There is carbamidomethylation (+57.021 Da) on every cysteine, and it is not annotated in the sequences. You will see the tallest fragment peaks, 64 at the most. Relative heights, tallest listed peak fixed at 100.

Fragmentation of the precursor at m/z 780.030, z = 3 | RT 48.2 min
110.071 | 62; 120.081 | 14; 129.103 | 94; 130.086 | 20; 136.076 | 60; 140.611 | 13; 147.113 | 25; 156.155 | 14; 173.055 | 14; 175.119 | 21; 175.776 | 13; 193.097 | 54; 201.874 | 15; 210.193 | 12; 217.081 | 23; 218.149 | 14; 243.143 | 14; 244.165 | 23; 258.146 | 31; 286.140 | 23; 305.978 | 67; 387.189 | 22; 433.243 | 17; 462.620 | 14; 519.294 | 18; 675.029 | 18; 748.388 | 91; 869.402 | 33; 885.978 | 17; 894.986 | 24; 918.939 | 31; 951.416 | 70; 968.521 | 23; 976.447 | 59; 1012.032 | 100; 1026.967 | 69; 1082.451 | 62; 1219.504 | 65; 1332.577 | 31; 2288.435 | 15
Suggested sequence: DGLTDVYNKIHMGSCAE(me)NTAK
ID confidence: 85%
Alternative assignments: something else, 15%
Modifications: methylation on E17
Chemical formula: C97H156N28O35S2
Bond coverage: 11 of 20
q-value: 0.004
Measured neutral mass: 2337.068 Da
Residues whose order the peaks leave open: D1-G2, Y7-I10, G13-E17, N18-T19
Matched peaks: imm H (110.071) | y1-H2O (129.103) | y1-NH3 (130.086) | imm Y (136.076) | y1 (147.113) | b2 (173.055) | TD internal (217.081) | y2 (218.149) | NK internal (243.143) | a3 (258.146) | b3 (286.140) | b4 (387.189) | y4 (433.243) | YNKI internal (519.294) | y15 2+ (869.402) | y16 2+ (918.939) | y9 (951.416) | y17 2+ (976.447) | y18 2+ (1026.967) | y10 (1082.451) | y11 (1219.504)

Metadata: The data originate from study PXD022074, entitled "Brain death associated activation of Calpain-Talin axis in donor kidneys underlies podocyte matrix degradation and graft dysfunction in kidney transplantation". The sample is from Homo sapiens. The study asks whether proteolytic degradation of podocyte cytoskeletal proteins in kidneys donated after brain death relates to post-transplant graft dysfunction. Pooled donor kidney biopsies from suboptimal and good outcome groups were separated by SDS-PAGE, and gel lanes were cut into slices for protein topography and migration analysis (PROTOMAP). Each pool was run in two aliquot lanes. Digestion: trypsin. What were the spectra measured on? Q Exactive HF.